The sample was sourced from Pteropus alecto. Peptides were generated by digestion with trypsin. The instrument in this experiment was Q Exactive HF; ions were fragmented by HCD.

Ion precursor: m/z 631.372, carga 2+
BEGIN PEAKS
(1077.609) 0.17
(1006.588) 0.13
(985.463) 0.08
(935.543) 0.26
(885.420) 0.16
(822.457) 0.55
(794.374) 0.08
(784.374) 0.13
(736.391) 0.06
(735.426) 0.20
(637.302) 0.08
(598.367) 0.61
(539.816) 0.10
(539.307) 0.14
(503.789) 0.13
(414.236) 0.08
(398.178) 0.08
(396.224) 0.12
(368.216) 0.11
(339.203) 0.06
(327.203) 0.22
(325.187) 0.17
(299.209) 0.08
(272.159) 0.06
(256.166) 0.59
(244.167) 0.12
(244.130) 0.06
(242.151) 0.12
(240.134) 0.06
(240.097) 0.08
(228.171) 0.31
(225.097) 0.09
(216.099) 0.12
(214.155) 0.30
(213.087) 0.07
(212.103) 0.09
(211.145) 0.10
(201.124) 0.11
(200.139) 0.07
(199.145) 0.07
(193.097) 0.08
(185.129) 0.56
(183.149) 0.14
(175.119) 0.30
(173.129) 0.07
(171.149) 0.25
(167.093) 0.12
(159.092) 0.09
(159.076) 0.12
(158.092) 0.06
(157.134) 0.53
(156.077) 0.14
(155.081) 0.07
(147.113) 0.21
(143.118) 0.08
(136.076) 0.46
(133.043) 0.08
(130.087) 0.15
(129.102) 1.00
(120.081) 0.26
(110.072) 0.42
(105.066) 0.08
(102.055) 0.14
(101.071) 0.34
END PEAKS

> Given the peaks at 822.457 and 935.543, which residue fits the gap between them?
The peaks are 113.086 apart, matching leucine or isoleucine (L/I) with residue mass 113.084.

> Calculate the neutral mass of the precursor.
Evaluating 2 × (m/z − 1.00728) gives 1260.729 Da.

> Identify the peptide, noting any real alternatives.
1. ALAALSHPNIVR (near certain)

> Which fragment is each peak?
y1 175.119, y5 598.367, y6 735.426, y6 2+ 368.216, y7 822.457, y8 935.543, y9 1006.588, y9 2+ 503.789, y10 1077.609, y10 2+ 539.307, b2 185.129, b3 256.166, b4 327.203, y1-NH3 158.092, a2 157.134, a3 228.171, a4 299.209, int. LS-CO 173.129, int. LS 201.124, int. PN 212.103, int. SH 225.097, int. ALS 272.159, int. PNI 325.187, immonium H 110.072

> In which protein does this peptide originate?
Sulfotransferase 6B1 (PAL_GLEAN10020335, L5KRQ6), residues 499 to 510 (other genes whose proteins hold it: 1).